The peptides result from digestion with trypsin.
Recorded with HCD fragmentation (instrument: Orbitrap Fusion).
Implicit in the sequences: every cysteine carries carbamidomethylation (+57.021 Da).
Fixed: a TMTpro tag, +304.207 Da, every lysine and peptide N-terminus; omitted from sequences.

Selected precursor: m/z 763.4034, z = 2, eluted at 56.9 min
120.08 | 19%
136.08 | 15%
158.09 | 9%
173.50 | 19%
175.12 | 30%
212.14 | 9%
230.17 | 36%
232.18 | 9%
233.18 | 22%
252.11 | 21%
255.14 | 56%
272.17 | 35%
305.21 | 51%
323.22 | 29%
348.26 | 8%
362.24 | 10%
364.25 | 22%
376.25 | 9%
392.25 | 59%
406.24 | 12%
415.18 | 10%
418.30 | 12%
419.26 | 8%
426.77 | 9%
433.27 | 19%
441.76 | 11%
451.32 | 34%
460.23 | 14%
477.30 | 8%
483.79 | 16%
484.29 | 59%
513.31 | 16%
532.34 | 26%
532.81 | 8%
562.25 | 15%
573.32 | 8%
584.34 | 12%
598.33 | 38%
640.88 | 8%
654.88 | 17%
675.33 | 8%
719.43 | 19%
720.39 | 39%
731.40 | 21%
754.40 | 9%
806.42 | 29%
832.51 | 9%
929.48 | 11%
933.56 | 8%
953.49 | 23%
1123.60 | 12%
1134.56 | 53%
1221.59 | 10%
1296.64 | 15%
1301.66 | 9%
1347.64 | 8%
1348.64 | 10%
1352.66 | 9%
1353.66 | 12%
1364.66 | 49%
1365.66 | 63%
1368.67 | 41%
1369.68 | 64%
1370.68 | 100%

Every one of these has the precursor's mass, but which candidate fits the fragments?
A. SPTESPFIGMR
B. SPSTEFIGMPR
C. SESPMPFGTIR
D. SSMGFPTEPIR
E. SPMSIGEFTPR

Select B (SPSTEFIGMPR). The number of matched b and y ions is 5 for A, 10 for B, 3 for C, 3 for D and 4 for E.

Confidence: 0.99
Matched peaks: {"175.12": "y1", "272.17": "y2", "460.23": "y4", "573.32": "y5", "720.39": "y6", "1134.56": "y10", "392.25": "b1", "806.42": "b5", "953.49": "b6", "1123.60": "b8", "158.09": "y1-NH3", "255.14": "y2-NH3", "364.25": "a1", "754.40": "precursor-H2O++", "415.18": "int(PSTE)", "562.25": "int(PSTEF)", "675.33": "int(PSTEFI)", "120.08": "Imm-F", "305.21": "cleaved tag"}